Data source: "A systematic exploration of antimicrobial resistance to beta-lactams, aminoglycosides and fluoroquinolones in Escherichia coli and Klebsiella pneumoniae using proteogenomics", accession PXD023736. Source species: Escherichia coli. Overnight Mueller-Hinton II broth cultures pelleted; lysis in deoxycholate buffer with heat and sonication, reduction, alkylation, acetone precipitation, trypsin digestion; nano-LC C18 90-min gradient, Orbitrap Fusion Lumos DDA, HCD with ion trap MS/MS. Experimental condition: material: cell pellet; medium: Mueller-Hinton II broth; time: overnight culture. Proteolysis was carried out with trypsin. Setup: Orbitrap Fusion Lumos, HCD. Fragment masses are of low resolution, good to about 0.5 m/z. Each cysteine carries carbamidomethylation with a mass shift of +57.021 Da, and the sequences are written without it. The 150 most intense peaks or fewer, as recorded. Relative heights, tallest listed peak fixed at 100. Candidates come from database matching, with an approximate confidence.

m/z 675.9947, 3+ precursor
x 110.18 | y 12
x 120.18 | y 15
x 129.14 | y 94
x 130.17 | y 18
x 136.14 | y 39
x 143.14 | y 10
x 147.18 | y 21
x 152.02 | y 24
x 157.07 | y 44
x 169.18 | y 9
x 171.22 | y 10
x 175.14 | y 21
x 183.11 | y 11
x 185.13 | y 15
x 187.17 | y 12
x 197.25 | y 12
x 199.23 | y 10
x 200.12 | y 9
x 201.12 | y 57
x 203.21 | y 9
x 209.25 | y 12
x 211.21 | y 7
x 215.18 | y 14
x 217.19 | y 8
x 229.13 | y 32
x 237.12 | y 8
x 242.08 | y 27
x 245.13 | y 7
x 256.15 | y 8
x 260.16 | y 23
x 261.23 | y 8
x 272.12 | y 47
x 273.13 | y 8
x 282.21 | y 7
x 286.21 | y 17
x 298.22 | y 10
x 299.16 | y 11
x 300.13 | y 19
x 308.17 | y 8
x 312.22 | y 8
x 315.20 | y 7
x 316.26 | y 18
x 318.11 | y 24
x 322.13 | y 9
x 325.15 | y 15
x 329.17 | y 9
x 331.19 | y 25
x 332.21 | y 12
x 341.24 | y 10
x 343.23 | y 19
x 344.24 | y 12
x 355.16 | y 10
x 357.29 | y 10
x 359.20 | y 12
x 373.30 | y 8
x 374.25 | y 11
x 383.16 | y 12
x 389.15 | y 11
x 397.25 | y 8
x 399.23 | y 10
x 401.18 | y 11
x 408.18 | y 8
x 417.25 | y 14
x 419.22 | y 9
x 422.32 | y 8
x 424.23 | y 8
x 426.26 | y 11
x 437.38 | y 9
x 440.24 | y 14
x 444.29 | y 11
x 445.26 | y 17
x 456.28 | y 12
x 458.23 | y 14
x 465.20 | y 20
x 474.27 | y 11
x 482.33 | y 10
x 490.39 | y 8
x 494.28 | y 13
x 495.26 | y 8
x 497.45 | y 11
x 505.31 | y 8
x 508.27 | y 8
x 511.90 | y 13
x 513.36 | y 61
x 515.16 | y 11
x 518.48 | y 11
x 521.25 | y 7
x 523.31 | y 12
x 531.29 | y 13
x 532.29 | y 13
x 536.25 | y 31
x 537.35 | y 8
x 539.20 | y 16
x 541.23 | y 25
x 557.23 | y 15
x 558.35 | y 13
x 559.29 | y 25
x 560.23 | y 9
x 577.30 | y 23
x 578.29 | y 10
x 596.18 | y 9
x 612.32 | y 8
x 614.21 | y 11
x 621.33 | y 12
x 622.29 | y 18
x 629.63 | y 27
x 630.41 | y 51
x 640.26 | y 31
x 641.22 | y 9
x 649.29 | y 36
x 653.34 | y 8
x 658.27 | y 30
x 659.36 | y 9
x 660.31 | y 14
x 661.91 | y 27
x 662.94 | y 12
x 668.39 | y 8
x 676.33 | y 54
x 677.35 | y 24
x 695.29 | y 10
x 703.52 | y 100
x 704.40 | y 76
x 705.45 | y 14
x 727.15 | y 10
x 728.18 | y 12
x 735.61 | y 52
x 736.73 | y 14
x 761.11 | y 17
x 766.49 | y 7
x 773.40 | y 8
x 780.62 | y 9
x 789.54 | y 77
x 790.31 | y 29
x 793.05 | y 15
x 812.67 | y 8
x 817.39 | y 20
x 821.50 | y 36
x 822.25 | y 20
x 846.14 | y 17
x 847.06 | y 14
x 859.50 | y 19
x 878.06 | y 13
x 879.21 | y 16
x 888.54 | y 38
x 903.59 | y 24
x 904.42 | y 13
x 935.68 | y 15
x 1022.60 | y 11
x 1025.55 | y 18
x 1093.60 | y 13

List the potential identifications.
#1 GVDLGDFPVM[+15.9949]TFAEAERR (prob. 0.99)

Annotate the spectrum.
120.18 immonium F, 129.14 a2, 157.07 b2, 175.14 y1, 272.12 b3, 331.19 y2, 490.39 y8^2+, 531.29 y4, 557.23 b6, 660.31 y5, 661.91 y11^2+, 735.61 y12^2+, 773.40 a8, 793.05 y13^2+, 821.50 y14^2+, 878.06 y15^2+, 935.68 y16^2+